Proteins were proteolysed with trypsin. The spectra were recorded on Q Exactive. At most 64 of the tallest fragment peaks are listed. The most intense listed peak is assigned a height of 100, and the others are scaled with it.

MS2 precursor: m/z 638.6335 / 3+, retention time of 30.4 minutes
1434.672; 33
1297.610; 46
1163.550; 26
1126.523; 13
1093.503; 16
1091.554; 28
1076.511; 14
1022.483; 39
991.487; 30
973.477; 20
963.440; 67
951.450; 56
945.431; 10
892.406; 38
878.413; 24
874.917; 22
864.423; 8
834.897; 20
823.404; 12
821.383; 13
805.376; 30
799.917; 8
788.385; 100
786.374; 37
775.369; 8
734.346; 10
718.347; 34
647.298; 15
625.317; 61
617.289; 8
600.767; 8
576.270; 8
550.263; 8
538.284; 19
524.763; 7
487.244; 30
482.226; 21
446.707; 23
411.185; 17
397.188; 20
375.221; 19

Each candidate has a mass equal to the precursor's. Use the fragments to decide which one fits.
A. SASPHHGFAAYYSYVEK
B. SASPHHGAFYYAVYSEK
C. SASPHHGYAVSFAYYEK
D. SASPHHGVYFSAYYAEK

Option A. Count of matched b and y ions: 20 for A, 10 for B, 6 for C and 6 for D.

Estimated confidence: very high, 99%
Peak labels: y3 at 375.221, b8^2 at 411.185, b9^2 at 446.707, b10^2 at 482.226, y4 at 538.284, PHHGF internal at 576.270, b6 at 617.289, y5 at 625.317, y13^2 at 786.374, y6 at 788.385, b8 at 821.383, y14^2 at 834.897, y15^2 at 878.413, b9 at 892.406, b10-H2O at 945.431, y7 at 951.450, b10 at 963.440, y8 at 1022.483, y9-NH3 at 1076.511, y9 at 1093.503, b11 at 1126.523, y11 at 1297.610, y12 at 1434.672